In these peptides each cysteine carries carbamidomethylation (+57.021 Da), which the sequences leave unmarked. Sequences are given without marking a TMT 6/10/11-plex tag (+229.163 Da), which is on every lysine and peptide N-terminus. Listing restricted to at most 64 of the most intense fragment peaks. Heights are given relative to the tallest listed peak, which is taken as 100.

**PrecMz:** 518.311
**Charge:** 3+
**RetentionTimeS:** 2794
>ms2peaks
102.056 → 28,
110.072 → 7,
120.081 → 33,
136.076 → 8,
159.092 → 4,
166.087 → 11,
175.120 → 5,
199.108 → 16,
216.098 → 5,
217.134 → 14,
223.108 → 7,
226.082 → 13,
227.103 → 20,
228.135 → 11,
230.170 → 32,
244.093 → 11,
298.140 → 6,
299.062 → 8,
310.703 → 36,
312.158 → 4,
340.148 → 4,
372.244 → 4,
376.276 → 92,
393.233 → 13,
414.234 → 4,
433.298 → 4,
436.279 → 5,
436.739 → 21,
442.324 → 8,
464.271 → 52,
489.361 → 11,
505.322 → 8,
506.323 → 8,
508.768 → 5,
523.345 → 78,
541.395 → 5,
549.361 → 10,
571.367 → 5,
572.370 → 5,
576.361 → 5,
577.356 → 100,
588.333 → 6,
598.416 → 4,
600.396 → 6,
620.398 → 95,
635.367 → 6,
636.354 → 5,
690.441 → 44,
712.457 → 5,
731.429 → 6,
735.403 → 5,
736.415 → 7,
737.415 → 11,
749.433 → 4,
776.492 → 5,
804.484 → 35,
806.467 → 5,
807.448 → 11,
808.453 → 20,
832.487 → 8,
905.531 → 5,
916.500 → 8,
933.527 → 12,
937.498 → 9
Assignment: YAILNEPFK (firm, 99%)
Modifications: only the fixed ones | Formula: C69[13C]8H119N13[15N]2O18 | Calculated mass: 1551.9067 Da | Share of listed intensity explained: 74% | Bond coverage: 8 of 8 | Source protein: Chromodomain-helicase-DNA-binding protein 4 (Chd4, E9PU01) | Neutral mass: 1551.911 Da | Order not fixed by the main ion series: none
Fragment ions: 102.06: E immonium | 120.08: F immonium | 136.08: Y immonium | 199.11: internal EP-CO | 216.10: internal NE-CO | 226.08: internal NE-H2O | 227.10: internal EP | 228.14: internal LN | 230.17: cleaved tag | 244.09: internal NE | 310.70: y3 2+ | 376.28: y1 | 393.23: b1 | 436.28: a2 | 464.27: b2 | 506.32: y2-NH3 | 523.35: y2 | 549.36: a3 | 577.36: b3 | 620.40: y3 | 690.44: b4 | 731.43: y4-H2O | 776.49: a5 | 804.48: b5 | 905.53: a6 | 916.50: b6-NH3 | 933.53: b6

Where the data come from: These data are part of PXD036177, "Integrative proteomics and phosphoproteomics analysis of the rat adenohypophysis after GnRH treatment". The sample is from Rattus norvegicus. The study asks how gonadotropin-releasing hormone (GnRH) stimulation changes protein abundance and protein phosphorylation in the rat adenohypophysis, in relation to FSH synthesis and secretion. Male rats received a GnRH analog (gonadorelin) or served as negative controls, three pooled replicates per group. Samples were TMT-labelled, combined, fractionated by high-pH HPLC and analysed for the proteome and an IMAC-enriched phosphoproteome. Experimental condition: material: adenohypophysis; multiplexed conditions: negative control and GnRH (gonadorelin) treated. The sample was digested using trypsin. Instrument: Q Exactive HF (fragmentation by HCD).